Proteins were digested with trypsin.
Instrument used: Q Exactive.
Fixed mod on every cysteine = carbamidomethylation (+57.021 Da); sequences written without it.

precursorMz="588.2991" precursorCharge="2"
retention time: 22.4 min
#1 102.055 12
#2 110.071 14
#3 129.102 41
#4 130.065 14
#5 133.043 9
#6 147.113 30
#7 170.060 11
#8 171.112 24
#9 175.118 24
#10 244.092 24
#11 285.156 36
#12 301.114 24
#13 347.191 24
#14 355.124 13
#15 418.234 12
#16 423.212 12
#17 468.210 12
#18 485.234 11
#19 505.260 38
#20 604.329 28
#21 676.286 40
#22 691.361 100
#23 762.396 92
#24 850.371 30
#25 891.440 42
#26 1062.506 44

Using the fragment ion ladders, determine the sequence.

Since the precursor at m/z 588.2991 has charge 2+, its neutral mass is 1174.584 Da.

Start at 19.018 (water plus a proton) and follow the y series from the C-terminus:
y1 147.113: +128.095 = K
y3 347.191: +200.078 = possibly A + E
y5 505.260: +158.069 = possibly A + S, or G + T
y6 604.329: +99.069 = V
y7 691.361: +87.032 = S
y8 762.396: +71.035 = A
y9 891.440: +129.044 = E
y11 1062.506: +171.066 = possibly G + N
Last y -> MH+ (whole peptide): 113.08 = L/I

Beginning at a proton (1.007), read the b ions from the N-terminus:
b2 171.112: +170.105 = possibly A + V, or G + L/I
b3 285.156: +114.044 = N
b5 485.234: +200.078 = possibly A + E

Joining the ladders at b 171.112 and y 1062.506: 57.02 = G

These steps get as far as LGNEASV<158.069><200.078>K, leaving the gaps open. L is written for L/I.

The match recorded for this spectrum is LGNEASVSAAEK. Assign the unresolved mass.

- SA: calculated 158.069, observed 158.069
- AE: calculated 200.080, observed 200.078
Its calculated mass is 1174.583 Da, and the precursor gives 1174.584.

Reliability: 0.99
Matched peaks:
  147.113 y1
  347.191 y3
  505.260 y5
  604.329 y6
  691.361 y7
  762.396 y8
  891.440 y9
  1062.506 y11
  171.112 b2
  285.156 b3
  485.234 b5
  129.102 y1-18
  468.210 b5-17
  244.092 internal NE
  301.114 internal GNE
  102.055 Imm-E